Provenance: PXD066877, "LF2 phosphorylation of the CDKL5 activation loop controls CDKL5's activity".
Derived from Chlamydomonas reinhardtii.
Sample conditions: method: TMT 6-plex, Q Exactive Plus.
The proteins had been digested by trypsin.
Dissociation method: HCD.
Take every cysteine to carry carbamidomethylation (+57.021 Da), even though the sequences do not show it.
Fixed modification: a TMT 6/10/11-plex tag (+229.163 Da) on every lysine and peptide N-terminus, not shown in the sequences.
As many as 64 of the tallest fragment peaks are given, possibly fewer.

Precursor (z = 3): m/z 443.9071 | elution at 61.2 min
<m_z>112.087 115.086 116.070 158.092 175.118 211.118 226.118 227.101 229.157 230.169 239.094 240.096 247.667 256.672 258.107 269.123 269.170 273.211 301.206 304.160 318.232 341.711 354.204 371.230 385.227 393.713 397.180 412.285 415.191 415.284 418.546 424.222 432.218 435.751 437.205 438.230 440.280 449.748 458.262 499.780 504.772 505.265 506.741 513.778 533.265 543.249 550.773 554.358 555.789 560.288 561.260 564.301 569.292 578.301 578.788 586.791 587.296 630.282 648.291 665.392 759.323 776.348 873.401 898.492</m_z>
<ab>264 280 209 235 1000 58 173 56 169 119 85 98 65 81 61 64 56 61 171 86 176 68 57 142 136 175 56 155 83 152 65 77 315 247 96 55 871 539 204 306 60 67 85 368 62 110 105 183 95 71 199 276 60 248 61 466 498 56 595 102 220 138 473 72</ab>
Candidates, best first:
#1 ARPQSEQER (confidence 0.99)
PTMs: only the fixed ones; Formula: C51[13C]4H93N18[15N]O19; Theoretical neutral mass: 1328.7000 Da; Mass error: -0.4 ppm; Intensity explained: 64%; Bond coverage: 8 of 8; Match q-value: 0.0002; Protein's organism: Chlamydomonas reinhardtii; Order not shown by the fragments: none
Fragment matches:
112.087  Imm-R-NH3
158.092  y1-NH3
175.118  y1
226.118  internal PQ
229.157  b2 2+
230.169  tag ion
240.096  internal EQ-H2O
258.107  internal EQ
269.170  b3-NH3 2+
273.211  a1
301.206  b1
304.160  y2
341.711  b4 2+
385.227  b5 2+
415.191  y3-NH3
432.218  y3
437.205  y7 2+
438.230  prec-NH3 3+
440.280  b2-NH3
449.748  b6 2+
504.772  b7-H2O 2+
505.265  b7-NH3 2+
506.741  y8-NH3 2+
513.778  b7 2+
543.249  y4-H2O
554.358  b3
561.260  y4
569.292  b8-H2O 2+
578.301  b8 2+
630.282  y5-H2O
648.291  y5
665.392  b4-NH3
759.323  y6-NH3
776.348  y6
873.401  y7
898.492  b6